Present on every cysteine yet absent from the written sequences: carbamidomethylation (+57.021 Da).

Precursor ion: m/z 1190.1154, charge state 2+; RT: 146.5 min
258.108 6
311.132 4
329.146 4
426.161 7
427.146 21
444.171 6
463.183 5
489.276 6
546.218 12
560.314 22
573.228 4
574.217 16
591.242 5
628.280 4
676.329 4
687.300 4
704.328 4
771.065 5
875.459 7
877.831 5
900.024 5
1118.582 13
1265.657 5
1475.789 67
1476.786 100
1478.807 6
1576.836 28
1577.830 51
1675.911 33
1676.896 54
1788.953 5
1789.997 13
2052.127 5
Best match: QEADFIVTPLFATAVTDASGVAR [0.99]
PTMs: none; Error: +1.9 ppm; Bond coverage: 12 of 22; Protein: Alpha-2-macroglobulin domain-containing protein (CHLRE_16g677765v5, A0A2K3CVV8); Species: Chlamydomonas reinhardtii
Annotation:
1476.79,y15+i
1475.79,y15
1577.83,y16+i
1675.91,y17
1576.84,y16
560.31,y6
427.15,b4-NH3
574.22,b5-NH3
1118.58,y12
426.16,b4-H2O
875.46,y9
444.17,b4
489.28,y5
258.11,b2
591.24,b5
1265.66,y13
463.18,int(EADF)
704.33,b6
676.33,a6
329.15,b3
311.13,b3-H2O
687.30,b6-NH3
573.23,b5-H2O

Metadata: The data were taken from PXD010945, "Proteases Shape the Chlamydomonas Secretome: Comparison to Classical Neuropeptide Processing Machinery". The origin of the sample is Chlamydomonas reinhardtii. The protease used was trypsin. The data come from Orbitrap Fusion.